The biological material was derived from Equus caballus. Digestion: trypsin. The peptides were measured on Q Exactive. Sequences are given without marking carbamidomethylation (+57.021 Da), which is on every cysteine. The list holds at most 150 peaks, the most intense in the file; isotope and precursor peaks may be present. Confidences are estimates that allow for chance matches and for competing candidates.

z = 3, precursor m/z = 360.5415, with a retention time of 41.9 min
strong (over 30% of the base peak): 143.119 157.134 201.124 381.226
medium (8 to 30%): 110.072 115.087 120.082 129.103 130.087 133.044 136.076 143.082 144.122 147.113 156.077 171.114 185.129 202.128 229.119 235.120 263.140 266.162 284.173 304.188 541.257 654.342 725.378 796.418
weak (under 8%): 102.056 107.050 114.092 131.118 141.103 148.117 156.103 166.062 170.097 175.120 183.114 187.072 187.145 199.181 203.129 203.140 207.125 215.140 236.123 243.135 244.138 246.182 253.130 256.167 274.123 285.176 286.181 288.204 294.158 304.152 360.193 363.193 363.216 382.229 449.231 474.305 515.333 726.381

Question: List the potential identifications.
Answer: GLIAALCPHK (confidence 99%)

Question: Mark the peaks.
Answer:
147.11  y1
284.17  y2
381.23  y3
541.26  y4
654.34  y5
725.38  y6
363.19  y6 2+
796.42  y7
171.11  b2
129.10  y1-H2O
130.09  y1-NH3
266.16  y2-H2O
363.22  y3-H2O
143.12  a2
115.09  internal AA-CO
143.08  internal AA
157.13  internal IA-CO
185.13  internal IA
207.13  internal PH-CO
235.12  internal PH
256.17  internal IAA
274.12  internal LC
110.07  Imm-H
133.04  Imm-C(cam)
144.12  a2 13C
148.12  y1 13C
236.12  internal PH 13C
285.18  y2 13C
382.23  y3 13C
726.38  y6 13C